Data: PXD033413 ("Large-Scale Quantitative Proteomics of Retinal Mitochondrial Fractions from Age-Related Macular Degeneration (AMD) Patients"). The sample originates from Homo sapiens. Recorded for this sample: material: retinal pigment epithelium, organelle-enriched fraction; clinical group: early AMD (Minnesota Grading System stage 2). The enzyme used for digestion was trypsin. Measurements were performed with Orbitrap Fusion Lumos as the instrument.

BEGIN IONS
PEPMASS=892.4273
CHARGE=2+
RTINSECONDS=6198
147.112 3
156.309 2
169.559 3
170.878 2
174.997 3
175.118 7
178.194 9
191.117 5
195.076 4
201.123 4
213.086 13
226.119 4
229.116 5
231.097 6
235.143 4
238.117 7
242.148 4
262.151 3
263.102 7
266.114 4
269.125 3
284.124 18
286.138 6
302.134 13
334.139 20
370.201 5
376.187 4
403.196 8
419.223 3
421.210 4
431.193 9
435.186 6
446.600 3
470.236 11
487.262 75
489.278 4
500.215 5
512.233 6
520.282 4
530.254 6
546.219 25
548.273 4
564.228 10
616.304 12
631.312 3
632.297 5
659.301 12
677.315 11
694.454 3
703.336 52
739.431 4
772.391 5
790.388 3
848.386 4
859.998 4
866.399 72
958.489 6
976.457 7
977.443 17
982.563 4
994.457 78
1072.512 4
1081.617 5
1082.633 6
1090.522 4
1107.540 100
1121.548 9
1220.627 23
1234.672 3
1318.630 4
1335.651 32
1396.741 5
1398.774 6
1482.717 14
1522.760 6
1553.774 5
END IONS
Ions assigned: 175.118 -> y1 | 262.151 -> y2 | 487.262 -> y4 | 616.304 -> y5 | 703.336 -> y6 | 866.399 -> y7 | 994.457 -> y8 | 1107.540 -> y9 | 1220.627 -> y10 | 1335.651 -> y11 | 1482.717 -> y12 | 231.097 -> b2 | 302.134 -> b3 | 564.228 -> b5 | 677.315 -> b6 | 470.236 -> y4-NH3 | 848.386 -> y7-H2O | 1090.522 -> y9-NH3 | 1318.630 -> y11-NH3 | 213.086 -> b2-H2O | 284.124 -> b3-H2O | 431.193 -> b4-H2O | 546.219 -> b5-H2O | 659.301 -> b6-H2O | 772.391 -> b7-H2O | 201.123 -> internal-DI-CO | 226.119 -> internal-PQ | 229.116 -> internal-DI | 242.148 -> internal-LQ | 263.102 -> internal-FD | 334.139 -> internal-AFD | 376.187 -> internal-FDI | 435.186 -> internal-TAFD
Matches:
1. ETAFDILQYSEPQSR (confidence 0.99)
Monoisotopic mass: 1782.8424 Da
Mass error: -1.3 ppm
Intensity explained: 76%
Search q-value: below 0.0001
Source protein: Lactosylceramide alpha-2,3-sialyltransferase (ST3GAL5, Q9UNP4)
Protein's organism: Homo sapiens
Residues the ladder does not order: E1-T2, P12-Q13